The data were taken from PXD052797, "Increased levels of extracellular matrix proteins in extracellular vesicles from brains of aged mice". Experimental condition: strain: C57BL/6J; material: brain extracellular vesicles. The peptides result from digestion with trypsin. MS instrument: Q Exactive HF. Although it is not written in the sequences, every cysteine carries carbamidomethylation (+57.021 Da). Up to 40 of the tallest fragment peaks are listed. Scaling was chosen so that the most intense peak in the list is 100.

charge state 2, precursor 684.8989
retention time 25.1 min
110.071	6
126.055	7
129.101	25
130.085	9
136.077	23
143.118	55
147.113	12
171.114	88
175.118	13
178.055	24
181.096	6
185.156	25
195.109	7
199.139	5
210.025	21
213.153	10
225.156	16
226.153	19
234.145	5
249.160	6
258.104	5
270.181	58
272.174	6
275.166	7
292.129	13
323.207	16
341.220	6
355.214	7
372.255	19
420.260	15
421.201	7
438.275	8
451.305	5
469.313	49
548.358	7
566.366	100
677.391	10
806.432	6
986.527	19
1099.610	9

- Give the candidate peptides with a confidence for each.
  AVVIYQEPPPKK
Reliability: 99%

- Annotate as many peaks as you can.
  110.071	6 [?]
126.055	7 [?]
129.101	25 [y1-18]
130.085	9 [y1-17]
136.077	23 [imm. Y]
143.118	55 [a2]
147.113	12 [y1]
171.114	88 [b2]
175.118	13 [?]
178.055	24 [?]
181.096	6 [?]
185.156	25 [?]
195.109	7 [?]
199.139	5 [?]
210.025	21 [?]
213.153	10 [?]
225.156	16 [?]
226.153	19 [int PK]
234.145	5 [?]
249.160	6 [?]
258.104	5 [?]
270.181	58 [b3]
272.174	6 [?]
275.166	7 [?]
292.129	13 [int YQ]
323.207	16 [int PPK]
341.220	6 [?]
355.214	7 [?]
372.255	19 [y3]
420.260	15 [int PPPK]
421.201	7 [?]
438.275	8 [?]
451.305	5 [y4-18]
469.313	49 [y4]
548.358	7 [?]
566.366	100 [y5]
677.391	10 [y6-18]
806.432	6 [y7-17]
986.527	19 [y8]
1099.610	9 [y9]

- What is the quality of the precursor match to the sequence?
  The m/z should be 684.8979 in theory, so the error is +1.4 ppm.

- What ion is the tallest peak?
  The ion y5 gives the peak at m/z 566.366; it corresponds to the last 5 residues (PPPKK), charge 1+.

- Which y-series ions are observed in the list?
  y1, y3, y4, y5, y8 and y9.

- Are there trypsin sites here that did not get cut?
  The enzyme failed to cut after K11, giving a count of 1.